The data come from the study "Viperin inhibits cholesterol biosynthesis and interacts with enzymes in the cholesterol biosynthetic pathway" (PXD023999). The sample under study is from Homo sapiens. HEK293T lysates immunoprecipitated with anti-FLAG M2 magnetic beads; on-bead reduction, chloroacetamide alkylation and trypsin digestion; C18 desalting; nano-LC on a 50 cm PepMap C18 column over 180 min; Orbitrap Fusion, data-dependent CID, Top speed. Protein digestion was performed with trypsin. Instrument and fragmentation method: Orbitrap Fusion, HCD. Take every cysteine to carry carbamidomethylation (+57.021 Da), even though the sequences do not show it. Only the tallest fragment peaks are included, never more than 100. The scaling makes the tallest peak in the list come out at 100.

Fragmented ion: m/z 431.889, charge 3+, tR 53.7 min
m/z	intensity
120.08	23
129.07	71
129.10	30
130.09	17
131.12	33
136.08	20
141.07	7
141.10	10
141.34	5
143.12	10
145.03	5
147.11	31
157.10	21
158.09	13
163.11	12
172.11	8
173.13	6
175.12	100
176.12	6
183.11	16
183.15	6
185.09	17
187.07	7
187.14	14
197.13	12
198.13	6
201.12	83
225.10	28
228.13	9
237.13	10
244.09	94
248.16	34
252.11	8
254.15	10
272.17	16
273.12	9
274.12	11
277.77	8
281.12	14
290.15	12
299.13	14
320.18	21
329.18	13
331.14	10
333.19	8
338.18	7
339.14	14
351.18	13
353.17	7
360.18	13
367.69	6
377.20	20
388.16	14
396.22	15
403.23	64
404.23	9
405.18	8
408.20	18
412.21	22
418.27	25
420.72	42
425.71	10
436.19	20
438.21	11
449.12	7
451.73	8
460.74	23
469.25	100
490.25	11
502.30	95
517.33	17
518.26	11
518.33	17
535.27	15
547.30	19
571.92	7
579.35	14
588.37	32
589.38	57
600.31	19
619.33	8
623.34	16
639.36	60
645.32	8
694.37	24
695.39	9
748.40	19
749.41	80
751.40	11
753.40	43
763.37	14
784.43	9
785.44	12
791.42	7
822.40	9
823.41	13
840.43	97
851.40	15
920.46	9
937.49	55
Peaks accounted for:
- 175.12: y1 +R
- 290.15: y2 +D
- 403.23: y3 +I
- 502.30: y4 +V
- 639.36: y5 +H
- 320.18: y5^2
- 753.40: y6 +N
- 377.20: y6^2
- 840.43: y7 +S
- 420.72: y7^2
- 937.49: y8 +P
- 469.25: y8^2
- 129.07: b2 +GA
- 244.09: b3 +D
- 158.09: y1-NH3
- 273.12: y2-NH3
- 823.41: y7-NH3
- 412.21: y7-NH3^2
- 920.46: y8-NH3
- 460.74: y8-NH3^2
- 157.10: int. PS-CO
- 185.09: int. PS
- 187.07: int. AD
- 237.13: int. HV
- 252.11: int. NH
- 281.12: int. PSN-H2O
- 299.13: int. PSN
- 339.14: int. SNH
- 351.18: int. NHV
- 436.19: int. PSNH
- 535.27: int. PSNHV
- 176.12: y1 isotope
Leading candidate: GADLPSNHVIDR [99%]
Formula: C54H88N18O19 | Calculated mass: 1292.6473 Da | Intensity explained: 50% | Bonds covered: 10 of 11 | Organism: Homo sapiens | Termini: one end was not made by the enzyme | Residues the ladder does not order: G1-A2